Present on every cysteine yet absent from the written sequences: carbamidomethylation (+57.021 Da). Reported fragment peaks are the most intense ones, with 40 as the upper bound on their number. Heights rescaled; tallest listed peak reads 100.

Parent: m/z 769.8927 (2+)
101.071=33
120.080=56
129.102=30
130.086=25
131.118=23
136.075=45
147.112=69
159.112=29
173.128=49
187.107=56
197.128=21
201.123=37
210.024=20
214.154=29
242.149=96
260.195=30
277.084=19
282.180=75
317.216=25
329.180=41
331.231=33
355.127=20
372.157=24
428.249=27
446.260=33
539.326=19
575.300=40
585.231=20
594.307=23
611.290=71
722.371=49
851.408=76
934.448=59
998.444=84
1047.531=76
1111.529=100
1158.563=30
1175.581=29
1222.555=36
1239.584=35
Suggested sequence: VSIQLM[+15.9949]EFEDALK (prob. 99%)
Modified residues: oxidation on M6; Error: +0.7 ppm; Cleavages seen: 11 of 12; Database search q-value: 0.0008; Protein: Catalase-A (catA, O77229); Neutral mass: 1537.771 Da; Order not shown by the fragments: V1-S2
Ions assigned: y1 147.112 | y2 260.195 | y3 331.231 | y4 446.260 | y5 575.300 | y6 722.371 | y7 851.408 | y8 998.444 | y9 1111.529 | y10 1239.584 | b2 187.107 | b4 428.249 | y1-H2O 129.102 | y1-NH3 130.086 | y8-CH4SO 934.448 | y9-CH4SO 1047.531 | y10-CH4SO 1175.581 | y10-NH3 1222.555 | y10-H2O^2 611.290 | b3-H2O 282.180 | a2 159.112 | SI-CO internal 173.128 | SI internal 201.123 | IQ-CO internal 214.154 | IQ internal 242.149 | M[+15.9949]E internal 277.084 | SIQ internal 329.180 | imm. Q 101.071 | imm. F 120.080

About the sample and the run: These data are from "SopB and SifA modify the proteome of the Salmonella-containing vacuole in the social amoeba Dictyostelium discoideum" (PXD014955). Species listed for the study: Dictyostelium discoideum and Salmonella enterica subsp. enterica serovar Typhimurium str. 14028S. Recorded for this sample: fraction: gel slice 5. The proteins underwent trypsin digestion. Spectra were recorded on Q Exactive using HCD fragmentation.